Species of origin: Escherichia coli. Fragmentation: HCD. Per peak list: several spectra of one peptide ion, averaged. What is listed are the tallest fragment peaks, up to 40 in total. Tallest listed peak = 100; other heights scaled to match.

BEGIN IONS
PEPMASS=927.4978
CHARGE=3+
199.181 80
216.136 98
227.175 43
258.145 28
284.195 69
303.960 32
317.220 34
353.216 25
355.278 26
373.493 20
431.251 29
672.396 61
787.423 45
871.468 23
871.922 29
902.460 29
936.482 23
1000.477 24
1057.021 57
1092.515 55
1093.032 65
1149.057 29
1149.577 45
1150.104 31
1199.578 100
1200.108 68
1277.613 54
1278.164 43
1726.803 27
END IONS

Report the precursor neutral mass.
2779.472 Da, the result of (m/z minus 1.00728) times 3.

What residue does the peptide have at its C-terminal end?
That is lysine (K).

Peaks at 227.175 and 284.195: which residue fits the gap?
The difference is 57.020, which corresponds to glycine (G), residue mass 57.021.

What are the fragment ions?
y3 317.220, y4 431.251, y4++ 216.136, y7 672.396, y8 787.423, y9 902.460, y17++ 871.468, y19++ 1000.477, y20++ 1057.021, y21++ 1092.515, y22++ 1149.057, y23++ 1199.578, y25++ 1277.613, b2 227.175, b3 284.195, a2 199.181, internal-GVT 258.145, y21++ iso1 1093.032, y22++ iso1 1149.577

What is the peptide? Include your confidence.
ILGVTLALEEQRANGAEIDDGAINGIK - 99%

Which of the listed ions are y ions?
y3, y4, y7, y8, y9, y17, y19, y20, y21, y22, y23 and y25.